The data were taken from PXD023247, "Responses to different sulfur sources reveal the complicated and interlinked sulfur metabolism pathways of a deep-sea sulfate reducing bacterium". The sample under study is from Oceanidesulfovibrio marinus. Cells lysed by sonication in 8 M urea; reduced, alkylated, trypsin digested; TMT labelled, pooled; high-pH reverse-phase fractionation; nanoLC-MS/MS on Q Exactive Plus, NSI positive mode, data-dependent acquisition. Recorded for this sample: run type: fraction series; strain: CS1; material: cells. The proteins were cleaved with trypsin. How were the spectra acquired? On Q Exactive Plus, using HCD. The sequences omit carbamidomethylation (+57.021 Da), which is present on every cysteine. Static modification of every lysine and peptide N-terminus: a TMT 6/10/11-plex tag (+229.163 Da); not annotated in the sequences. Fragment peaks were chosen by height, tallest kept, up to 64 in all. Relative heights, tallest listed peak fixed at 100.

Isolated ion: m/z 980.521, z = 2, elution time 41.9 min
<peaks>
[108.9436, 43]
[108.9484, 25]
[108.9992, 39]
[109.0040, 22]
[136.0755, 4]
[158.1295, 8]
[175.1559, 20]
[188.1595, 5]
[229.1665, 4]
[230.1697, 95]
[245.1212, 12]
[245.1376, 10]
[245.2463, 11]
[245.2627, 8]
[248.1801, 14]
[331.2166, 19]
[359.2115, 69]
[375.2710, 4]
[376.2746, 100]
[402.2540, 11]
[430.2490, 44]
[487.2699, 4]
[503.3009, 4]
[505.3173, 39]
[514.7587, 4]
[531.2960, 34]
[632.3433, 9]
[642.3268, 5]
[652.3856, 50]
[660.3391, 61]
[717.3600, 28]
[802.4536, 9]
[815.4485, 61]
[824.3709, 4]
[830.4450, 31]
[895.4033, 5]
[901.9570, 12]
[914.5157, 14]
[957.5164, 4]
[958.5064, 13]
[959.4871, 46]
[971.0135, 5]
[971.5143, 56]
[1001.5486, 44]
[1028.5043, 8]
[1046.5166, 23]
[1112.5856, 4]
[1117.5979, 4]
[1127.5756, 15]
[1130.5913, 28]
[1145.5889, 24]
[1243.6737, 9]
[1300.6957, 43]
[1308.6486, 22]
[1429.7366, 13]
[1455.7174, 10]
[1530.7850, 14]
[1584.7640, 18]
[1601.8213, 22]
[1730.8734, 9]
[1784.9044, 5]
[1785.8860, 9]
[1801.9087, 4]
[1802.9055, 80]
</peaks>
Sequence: EATEGLESVYFEK
Assignment confidence: 99%
Matched intensity: 74%
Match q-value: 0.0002
Precursor neutral mass: 1959.027 Da
Order taken from the database: none
Ions assigned:
<peaks>
[108.9436, 43] unknown
[108.9484, 25] unknown
[108.9992, 39] unknown
[109.0040, 22] unknown
[136.0755, 4] imm(Y)
[158.1295, 8] unknown
[175.1559, 20] unknown
[188.1595, 5] unknown
[229.1665, 4] unknown
[230.1697, 95] tag ion
[245.1212, 12] unknown
[245.1376, 10] unknown
[245.2463, 11] unknown
[245.2627, 8] unknown
[248.1801, 14] unknown
[331.2166, 19] a1
[359.2115, 69] b1
[375.2710, 4] unknown
[376.2746, 100] y1
[402.2540, 11] a2
[430.2490, 44] b2
[487.2699, 4] unknown
[503.3009, 4] a3
[505.3173, 39] y2
[514.7587, 4] unknown
[531.2960, 34] b3
[632.3433, 9] a4
[642.3268, 5] b4-H2O
[652.3856, 50] y3
[660.3391, 61] b4
[717.3600, 28] b5
[802.4536, 9] a6
[815.4485, 61] y4
[824.3709, 4] unknown
[830.4450, 31] b6
[895.4033, 5] unknown
[901.9570, 12] unknown
[914.5157, 14] y5
[957.5164, 4] unknown
[958.5064, 13] unknown
[959.4871, 46] b7
[971.0135, 5] unknown
[971.5143, 56] precursor-H2O^2
[1001.5486, 44] y6
[1028.5043, 8] b8-H2O
[1046.5166, 23] b8
[1112.5856, 4] y7-H2O
[1117.5979, 4] a9
[1127.5756, 15] b9-H2O
[1130.5913, 28] y7
[1145.5889, 24] b9
[1243.6737, 9] y8
[1300.6957, 43] y9
[1308.6486, 22] b10
[1429.7366, 13] y10
[1455.7174, 10] b11
[1530.7850, 14] y11
[1584.7640, 18] b12
[1601.8213, 22] y12
[1730.8734, 9] unknown
[1784.9044, 5] unknown
[1785.8860, 9] unknown
[1801.9087, 4] unknown
[1802.9055, 80] unknown
</peaks>